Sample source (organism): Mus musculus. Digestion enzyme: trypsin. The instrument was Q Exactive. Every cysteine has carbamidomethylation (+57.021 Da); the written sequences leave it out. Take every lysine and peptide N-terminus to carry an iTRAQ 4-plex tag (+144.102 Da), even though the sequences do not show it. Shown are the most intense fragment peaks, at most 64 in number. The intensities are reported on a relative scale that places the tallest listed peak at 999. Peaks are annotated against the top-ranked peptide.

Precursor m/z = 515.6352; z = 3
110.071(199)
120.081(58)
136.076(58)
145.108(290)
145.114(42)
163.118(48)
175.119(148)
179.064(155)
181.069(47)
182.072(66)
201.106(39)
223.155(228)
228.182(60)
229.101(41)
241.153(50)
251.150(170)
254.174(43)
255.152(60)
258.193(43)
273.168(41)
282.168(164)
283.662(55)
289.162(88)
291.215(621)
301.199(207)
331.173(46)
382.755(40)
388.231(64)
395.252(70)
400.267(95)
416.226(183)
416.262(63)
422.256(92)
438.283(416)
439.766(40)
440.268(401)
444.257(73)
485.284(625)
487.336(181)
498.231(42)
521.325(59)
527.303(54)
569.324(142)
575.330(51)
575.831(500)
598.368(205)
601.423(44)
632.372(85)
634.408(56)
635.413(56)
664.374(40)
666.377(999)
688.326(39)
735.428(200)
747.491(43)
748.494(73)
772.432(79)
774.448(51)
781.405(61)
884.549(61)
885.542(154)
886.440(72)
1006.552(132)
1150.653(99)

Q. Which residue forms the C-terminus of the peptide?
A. K, that is, lysine.

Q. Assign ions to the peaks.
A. 291.215 = y1 +K, 438.283 = y2 +F, 569.324 = y3 +M, 666.377 = y4 +P, 781.405 = y5 +D, 527.303 = y6(2+) +K, 1150.653 = y7 +P, 575.831 = y7(2+), 632.372 = y8(2+) +L, 282.168 = b1 +H, 395.252 = b2 +L, 382.755 = b4(2+) +PK, 440.268 = b5(2+) +D, 254.174 = a1, 201.106 = int(PM-CO), 229.101 = int(PM), 388.231 = int(KD), 485.284 = int(PKD), 598.368 = int(LPKD), 110.071 = imm H, 120.081 = imm F, 145.108 = tag ion

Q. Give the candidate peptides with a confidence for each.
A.
  HLPKDPMFK (high, 99%)

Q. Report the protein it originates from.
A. Citrate synthase, mitochondrial (Cs, Q9CZU6), residues 367 to 375 (shared; other genes: 1).

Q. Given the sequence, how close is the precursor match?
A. Against the calculated m/z of 515.6376, the error is -4.7 ppm.